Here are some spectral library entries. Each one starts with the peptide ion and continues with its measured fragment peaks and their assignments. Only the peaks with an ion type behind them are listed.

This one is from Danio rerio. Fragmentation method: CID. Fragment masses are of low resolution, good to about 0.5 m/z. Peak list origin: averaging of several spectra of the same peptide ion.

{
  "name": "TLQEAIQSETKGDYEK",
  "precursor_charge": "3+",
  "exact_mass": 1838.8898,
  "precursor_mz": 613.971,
  "mz": [187.00,215.20,343.20,439.20,528.80,542.60,554.20,592.80,608.00,649.40,656.40,684.80,749.40,813.60],
  "intensity": [11,7,3,5,12,13,3,15,9,15,3,12,40,100],
  "ion": ["a2+","b2+","b3+","y3+","y9++","b10-H2O++ or y14+++","y4+","y10++","parent-H2O+++","y11++","b6+","y12++","y13++","y14++"]
}
Certainty: high

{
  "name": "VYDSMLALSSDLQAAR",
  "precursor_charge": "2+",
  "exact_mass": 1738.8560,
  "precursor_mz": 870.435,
  "mz": [317.20,445.40,558.40,673.40,709.40,760.40,847.60,848.40,861.60,893.60,894.60,960.60,961.60,980.40,1031.60,1032.60,1164.60,1277.60,1295.60,1406.80,1423.80,1424.80,1494.80,1495.80,1565.80,1566.80],
  "intensity": [30,68,50,55,14,86,100,46,32,51,27,33,26,26,42,22,17,13,32,21,23,21,34,22,70,52],
  "ion": ["y3+","y4+","y5+","y6+","b6+","y7+","y8+","y8+ M+1","parent-H2O++","b8+","b8+ M+1","y9+","y9+ M+1","b9+","y10+","y10+ M+1","b11-H2O+","b12-H2O+","b12+","b13-NH3+","b13+","b13+ M+1","b14+","b14+ M+1","b15+","b15+ M+1"]
}
Certainty: high